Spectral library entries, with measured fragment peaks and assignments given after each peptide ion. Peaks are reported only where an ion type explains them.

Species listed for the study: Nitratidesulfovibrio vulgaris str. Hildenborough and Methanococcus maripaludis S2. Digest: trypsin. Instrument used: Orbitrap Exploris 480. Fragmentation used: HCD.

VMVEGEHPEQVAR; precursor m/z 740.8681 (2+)
mz:110.072; int:10; id:imm(H)
mz:175.120; int:12; id:y1
mz:203.122; int:32; id:a2
mz:229.117; int:4; id:int(VE)
mz:231.117; int:42; id:b2
mz:246.157; int:5; id:y2
mz:286.140; int:4; id:int(VEG)
mz:324.132; int:4; id:int(GEH)
mz:330.186; int:9; id:b3
mz:345.227; int:3; id:y3
mz:360.160; int:4; id:int(MVE)
mz:415.182; int:3; id:int(VEGE)
mz:417.182; int:3; id:int(MVEG)
mz:418.725; int:16; id:y7 2+
mz:453.178; int:4; id:int(EGEH)
mz:459.230; int:3; id:b4
mz:473.283; int:7; id:y4
mz:511.757; int:22; id:y9 2+
mz:516.251; int:3; id:b5
mz:567.271; int:9; id:y10-H2O 2+
mz:576.277; int:24; id:y10 2+
mz:602.329; int:5; id:y5
mz:617.305; int:5; id:y11-NH3 2+
mz:625.812; int:51; id:y11 2+
mz:645.291; int:6; id:b6
mz:691.333; int:29; id:y12 2+
mz:699.381; int:100; id:y6
mz:754.359; int:14; id:a7
mz:782.354; int:23; id:b7
mz:836.441; int:41; id:y7
mz:965.485; int:10; id:y8
mz:1005.482; int:3; id:y9-NH3
mz:1022.506; int:40; id:y9
mz:1133.535; int:3; id:y10-H2O
mz:1136.506; int:4; id:b10
mz:1151.549; int:40; id:y10
mz:1250.618; int:27; id:y11
mz:1306.619; int:3; id:b12
Estimated probability: 99%

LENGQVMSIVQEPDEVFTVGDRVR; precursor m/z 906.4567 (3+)
mz:101.071; int:7; id:imm(Q)
mz:120.081; int:13; id:imm(F)
mz:175.119; int:7; id:y1
mz:215.139; int:16; id:a2
mz:243.135; int:17; id:b2
mz:300.129; int:11; id:int(NGQ)
mz:542.260; int:7; id:b5
mz:589.325; int:8; id:y10 2+
mz:695.362; int:18; id:y12 2+
mz:759.886; int:7; id:y13 2+
mz:760.381; int:9; id:y13 2+ 13C
mz:815.404; int:7; id:y14-NH3 2+
mz:823.911; int:16; id:y14 2+
mz:873.452; int:37; id:y15 2+
mz:900.470; int:6; id:precursor-H2O 3+
mz:929.990; int:19; id:y16 2+
mz:973.508; int:60; id:y17 2+
mz:1030.518; int:6; id:y18-NH3 2+
mz:1039.030; int:100; id:y18 2+
mz:1088.567; int:57; id:y19 2+
mz:1152.587; int:11; id:y20 2+
mz:1181.103; int:19; id:y21 2+
mz:1229.607; int:8; id:y22-NH3 2+
mz:1238.128; int:24; id:y22 2+
Estimated probability: 90%